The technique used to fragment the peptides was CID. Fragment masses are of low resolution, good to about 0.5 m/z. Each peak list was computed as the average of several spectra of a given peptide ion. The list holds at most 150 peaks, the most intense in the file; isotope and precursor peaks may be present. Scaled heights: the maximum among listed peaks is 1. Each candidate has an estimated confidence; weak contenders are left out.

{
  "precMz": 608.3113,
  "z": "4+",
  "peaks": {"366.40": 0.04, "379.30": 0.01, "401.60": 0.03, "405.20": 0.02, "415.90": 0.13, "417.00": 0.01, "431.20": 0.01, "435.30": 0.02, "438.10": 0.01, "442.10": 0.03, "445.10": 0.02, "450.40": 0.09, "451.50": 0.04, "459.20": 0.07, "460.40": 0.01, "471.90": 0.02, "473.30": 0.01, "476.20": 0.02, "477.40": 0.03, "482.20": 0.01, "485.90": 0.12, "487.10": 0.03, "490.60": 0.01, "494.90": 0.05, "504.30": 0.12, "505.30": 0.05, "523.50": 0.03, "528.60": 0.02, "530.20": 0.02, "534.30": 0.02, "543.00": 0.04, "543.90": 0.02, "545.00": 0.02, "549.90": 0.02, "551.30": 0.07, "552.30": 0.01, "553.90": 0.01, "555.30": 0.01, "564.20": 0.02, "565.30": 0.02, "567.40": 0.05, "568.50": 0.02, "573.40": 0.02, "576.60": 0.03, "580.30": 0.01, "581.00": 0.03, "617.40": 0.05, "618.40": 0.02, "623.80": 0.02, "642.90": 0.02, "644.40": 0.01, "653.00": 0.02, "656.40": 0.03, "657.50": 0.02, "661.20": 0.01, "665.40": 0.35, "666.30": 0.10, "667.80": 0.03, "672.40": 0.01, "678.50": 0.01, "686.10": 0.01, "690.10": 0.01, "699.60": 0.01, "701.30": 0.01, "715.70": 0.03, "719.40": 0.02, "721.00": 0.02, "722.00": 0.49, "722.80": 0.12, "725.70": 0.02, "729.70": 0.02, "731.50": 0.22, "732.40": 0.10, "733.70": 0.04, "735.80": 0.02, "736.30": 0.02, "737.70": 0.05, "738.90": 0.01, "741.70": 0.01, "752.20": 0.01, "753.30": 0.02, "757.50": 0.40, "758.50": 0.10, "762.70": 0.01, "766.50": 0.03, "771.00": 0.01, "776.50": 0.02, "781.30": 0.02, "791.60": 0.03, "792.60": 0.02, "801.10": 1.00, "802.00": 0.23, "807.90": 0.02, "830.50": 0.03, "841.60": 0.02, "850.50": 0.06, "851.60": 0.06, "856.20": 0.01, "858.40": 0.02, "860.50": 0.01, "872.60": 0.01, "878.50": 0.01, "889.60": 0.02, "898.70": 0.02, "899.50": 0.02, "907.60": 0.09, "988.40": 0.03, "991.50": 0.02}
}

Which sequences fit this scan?
HAPVVLNVSALEDPVNWSAM[Oxidation]HK, confident, 98%

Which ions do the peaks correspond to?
[(415.90, "b8 2+"), (450.40, "b9-H2O 2+"), (485.90, "b10-H2O 2+ or y8-H2O 2+"), (504.30, "b5"), (505.30, "b5 isotope"), (617.40, "b6"), (618.40, "b6 isotope"), (665.40, "y11 2+"), (722.00, "y12 2+ or b14 2+"), (731.50, "b7"), (732.40, "b7 isotope"), (757.50, "y13 2+"), (801.10, "y14 2+"), (830.50, "b8"), (850.50, "y15 2+"), (907.60, "y16 2+")]